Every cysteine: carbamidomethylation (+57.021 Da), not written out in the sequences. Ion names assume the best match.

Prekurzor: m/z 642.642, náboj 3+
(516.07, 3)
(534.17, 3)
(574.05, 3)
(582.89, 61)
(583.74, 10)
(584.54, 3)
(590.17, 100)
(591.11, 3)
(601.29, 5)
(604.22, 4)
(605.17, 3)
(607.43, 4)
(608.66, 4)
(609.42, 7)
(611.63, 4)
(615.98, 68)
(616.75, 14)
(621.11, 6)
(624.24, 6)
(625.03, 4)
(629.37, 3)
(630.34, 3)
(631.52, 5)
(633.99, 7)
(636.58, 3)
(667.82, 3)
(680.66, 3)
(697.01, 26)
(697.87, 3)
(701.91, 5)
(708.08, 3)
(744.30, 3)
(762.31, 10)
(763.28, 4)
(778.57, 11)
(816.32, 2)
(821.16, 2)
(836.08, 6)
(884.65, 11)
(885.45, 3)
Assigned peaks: [(582.89, "y10(2+)"), (697.01, "y12(2+)"), (778.57, "y13(2+)"), (884.65, "y15(2+)"), (590.17, "y15(3+)"), (762.31, "b7"), (763.28, "b7 M+1")]
Top candidate: TGPDYIDPMFHTFVTGK
Assignment confidence: very likely
PTMs: none; Elemental formula: C89H128N20O26S; Calculated mass: 1924.9029 Da; Bonds covered: 4 of 16; Neutral mass: 1924.904 Da

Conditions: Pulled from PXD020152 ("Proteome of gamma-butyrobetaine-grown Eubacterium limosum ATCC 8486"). Taxon: Eubacterium limosum. Experimental condition: strain: ATCC 8486; genome: CP019962.1; material: cells; treatment: gamma-butyrobetaine as growth substrate; dose: 50 mM; medium: defined anaerobic low salt medium. Peptides were produced with trypsin as the protease. Recorded on Orbitrap Fusion. Low-resolution MS/MS; allow 0.5 m/z on fragment masses.